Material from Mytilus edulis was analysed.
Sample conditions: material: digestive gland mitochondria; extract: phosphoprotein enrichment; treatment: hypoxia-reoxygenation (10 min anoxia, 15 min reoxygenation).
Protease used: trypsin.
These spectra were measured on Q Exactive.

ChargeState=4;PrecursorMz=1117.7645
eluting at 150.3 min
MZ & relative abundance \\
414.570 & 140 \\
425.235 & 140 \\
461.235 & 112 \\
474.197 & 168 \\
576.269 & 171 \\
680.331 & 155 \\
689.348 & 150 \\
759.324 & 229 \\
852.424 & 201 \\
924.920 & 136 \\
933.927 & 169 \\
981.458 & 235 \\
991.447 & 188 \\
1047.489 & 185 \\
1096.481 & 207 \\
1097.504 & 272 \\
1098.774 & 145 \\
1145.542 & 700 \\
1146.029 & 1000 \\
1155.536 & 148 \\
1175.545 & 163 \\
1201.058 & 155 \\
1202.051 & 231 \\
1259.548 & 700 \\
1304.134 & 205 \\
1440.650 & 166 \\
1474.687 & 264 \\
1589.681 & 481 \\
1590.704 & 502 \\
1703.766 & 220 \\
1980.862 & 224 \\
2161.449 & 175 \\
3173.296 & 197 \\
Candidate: LTTVDTPGFGDAVDNSNC[Carbamidomethyl]WQPVIDYIDSKYDEYLNAESR (confidence 0.90)
Modifications: carbamidomethylation on C18 | Elemental formula: C195H287N49O70S | Precursor mass error: +3.7 ppm | Bond coverage: 13 of 38 | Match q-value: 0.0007 | Source protein: SEPT7 (MEDL_45425, A0A8S3TVI5) | Residues: 300-338 | Order not shown by the fragments: L1-A12, V13-S16, N17-Q20, P21-V22, D24-I26, S28-K29, N35-R39
Marked peaks:
425.24 → internal-PVID
474.20 → internal-PGFGD
576.27 → y5
689.35 → y6
852.42 → y7
924.92 → y15-17^2
981.46 → y8
1047.49 → y17^2
1096.48 → y9
1145.54 → y19^2
1175.55 → b12
1201.06 → y20-17^2
1259.55 → y10
1474.69 → y12
1589.68 → y13
1590.70 → b16
1980.86 → y16